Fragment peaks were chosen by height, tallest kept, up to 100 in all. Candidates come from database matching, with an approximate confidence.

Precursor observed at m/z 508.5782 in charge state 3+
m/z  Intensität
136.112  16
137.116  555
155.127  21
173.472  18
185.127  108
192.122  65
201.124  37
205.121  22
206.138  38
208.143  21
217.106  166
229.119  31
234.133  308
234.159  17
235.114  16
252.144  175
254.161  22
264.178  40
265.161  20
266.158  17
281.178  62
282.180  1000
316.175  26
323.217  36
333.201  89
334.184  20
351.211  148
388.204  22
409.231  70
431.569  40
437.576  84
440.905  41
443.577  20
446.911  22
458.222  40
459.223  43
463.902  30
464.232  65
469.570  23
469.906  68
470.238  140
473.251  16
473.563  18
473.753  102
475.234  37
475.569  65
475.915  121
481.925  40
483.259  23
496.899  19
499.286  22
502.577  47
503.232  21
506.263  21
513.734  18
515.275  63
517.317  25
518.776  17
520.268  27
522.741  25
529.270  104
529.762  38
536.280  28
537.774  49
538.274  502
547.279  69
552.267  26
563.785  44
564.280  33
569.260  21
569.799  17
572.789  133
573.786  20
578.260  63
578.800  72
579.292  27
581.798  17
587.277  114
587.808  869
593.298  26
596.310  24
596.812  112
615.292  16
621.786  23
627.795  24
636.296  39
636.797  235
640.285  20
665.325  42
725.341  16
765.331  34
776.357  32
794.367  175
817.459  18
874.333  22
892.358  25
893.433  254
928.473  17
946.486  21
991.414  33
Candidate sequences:
1. DK(+8)VEENSVR(+10)S(ph)PR(+10)	55%
2. DK(+8)VEENS(ph)VR(+10)SPR(+10)	45%
Protein match: PHD finger protein 3 (PHF3, Q92576); Position in protein: 116-127; Taxon: Homo sapiens
Identified fragments (top candidate): y1 185.127, internal-VE-CO 201.124, internal-VE 229.119, b2-H2O 234.133, b2-NH3 235.114, b2 252.144, y2 282.180, a3 323.217, b3-H2O 333.201, b3-NH3 334.184, b3 351.211, y7-H3PO4^2 409.231, y7^2 458.222, y11^3 470.238, y8-H3PO4^2 473.753, p-H3PO4^3 475.915, p-H2O^3 502.577, y8-H2O^2 513.734, y4-H3PO4 517.317, y8^2 522.741, b9-H2O^2 529.270, b9-NH3^2 529.762, b9^2 538.274, b10-H3PO4^2 572.789, y9-H2O^2 578.260, y10-H3PO4^2 587.808, y4 615.292, b10^2 621.786, y10-H2O^2 627.795, y10^2 636.797, y7-H3PO4 817.459, y8-H3PO4 946.486

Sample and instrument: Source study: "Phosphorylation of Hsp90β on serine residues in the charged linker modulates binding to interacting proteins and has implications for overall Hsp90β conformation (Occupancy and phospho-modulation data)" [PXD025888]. The sample was taken from Homo sapiens. Mass spectrometer used: Orbitrap Fusion.